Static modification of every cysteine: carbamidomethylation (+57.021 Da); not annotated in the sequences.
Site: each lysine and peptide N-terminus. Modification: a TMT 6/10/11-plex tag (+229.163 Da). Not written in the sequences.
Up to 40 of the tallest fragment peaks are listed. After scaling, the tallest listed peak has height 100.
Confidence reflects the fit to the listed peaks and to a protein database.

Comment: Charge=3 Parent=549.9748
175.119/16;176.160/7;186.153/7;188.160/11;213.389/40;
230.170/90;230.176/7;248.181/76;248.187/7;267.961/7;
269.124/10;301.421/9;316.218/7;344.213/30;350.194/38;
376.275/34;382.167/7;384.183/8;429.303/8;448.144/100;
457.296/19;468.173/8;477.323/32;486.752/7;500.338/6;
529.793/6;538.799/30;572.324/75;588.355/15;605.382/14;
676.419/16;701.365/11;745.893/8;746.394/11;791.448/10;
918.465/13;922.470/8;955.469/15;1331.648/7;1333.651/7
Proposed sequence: NLDERDAQTK
Match confidence: 99%
Lower-ranked matches: nothing close
PTMs: only the fixed ones | Formula: C63[13C]8H120N18[15N]2O24 | Theoretical neutral mass: 1646.8993 Da | Mass error: +2.0 ppm | Matched intensity: 50% | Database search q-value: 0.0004 | Source protein: CBY1-interacting BAR domain-containing protein 1 (Cibar1, Q8BP22) | Position in protein: 5-14
Peak annotations:
376.28 → y1 +K
477.32 → y2 +T
605.38 → y3 +Q
676.42 → y4 +A
791.45 → y5 +D
538.80 → y7++ +ER
344.21 → b1 +N
457.30 → b2 +L
572.32 → b3 +D
701.37 → b4 +E
486.75 → b6++ +RD
588.36 → y3-NH3
529.79 → y7-H2O++
955.47 → b6-NH3
316.22 → a1
429.30 → a2
230.17 → tag ion

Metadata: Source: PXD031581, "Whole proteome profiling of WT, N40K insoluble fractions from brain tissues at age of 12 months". Sample from Mus musculus. The peptides come from proteins digested with trypsin. Peptides were fragmented with HCD and the spectra were recorded on Q Exactive HF.